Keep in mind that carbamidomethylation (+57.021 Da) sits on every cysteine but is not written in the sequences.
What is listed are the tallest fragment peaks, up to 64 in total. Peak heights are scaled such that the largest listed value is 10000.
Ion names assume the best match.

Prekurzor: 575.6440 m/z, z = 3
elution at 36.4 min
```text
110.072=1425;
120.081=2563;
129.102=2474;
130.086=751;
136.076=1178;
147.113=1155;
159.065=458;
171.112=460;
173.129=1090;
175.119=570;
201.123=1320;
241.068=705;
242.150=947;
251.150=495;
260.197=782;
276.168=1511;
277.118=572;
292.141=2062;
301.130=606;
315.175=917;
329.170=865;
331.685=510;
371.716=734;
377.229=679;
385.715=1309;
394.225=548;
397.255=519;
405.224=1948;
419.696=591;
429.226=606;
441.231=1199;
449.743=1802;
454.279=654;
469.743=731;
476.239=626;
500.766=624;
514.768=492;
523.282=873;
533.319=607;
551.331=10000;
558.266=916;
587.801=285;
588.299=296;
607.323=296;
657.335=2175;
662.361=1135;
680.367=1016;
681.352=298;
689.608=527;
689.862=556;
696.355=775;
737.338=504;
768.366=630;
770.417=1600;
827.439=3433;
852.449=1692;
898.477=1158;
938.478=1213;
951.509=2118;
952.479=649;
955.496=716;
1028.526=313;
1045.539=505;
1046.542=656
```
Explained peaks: y1 at 147.113; y2 at 260.197; y3 at 397.255; y4 at 454.279; y5 at 551.331; y5++ at 276.168; y6 at 680.367; y7 at 827.439; y8 at 955.496; b3 at 429.226; b4 at 558.266; b5 at 657.335; b5++ at 329.170; b6 at 770.417; b6++ at 385.715; b7 at 898.477; b7++ at 449.743; b8 at 1045.539; b8++ at 523.282; b9++ at 587.801; y1-H2O at 129.102; y1-NH3 at 130.086; y6-H2O at 662.361; y6-H2O++ at 331.685; y7-H2O++ at 405.224; y8-NH3 at 938.478; y8-NH3++ at 469.743; b7-NH3++ at 441.231; b8-NH3 at 1028.526; b8-NH3++ at 514.768; int LQ at 242.150; int HI at 251.150; int FE at 277.118; int PGH at 292.141; int YH at 301.130; immonium H at 110.072; immonium F at 120.081; immonium Y at 136.076; b9++ isotope at 588.299; b8 isotope at 1046.542
Sequences that fit:
1. KYHEVLQFEPGHIK [0.99]
Modifications: none
Formula: C81H121N21O21
Precursor error: +3.2 ppm
Intensity explained: 75%
Protein match: Platelet-derived growth factor D (PDGFD, Q9GZP0)
Organism: Homo sapiens
Neutral mass: 1723.910 Da
Stretches of unproven order: K1-H3

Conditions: The sample material stems from Homo sapiens. The enzyme used for digestion was trypsin. Fragment ions were generated by HCD.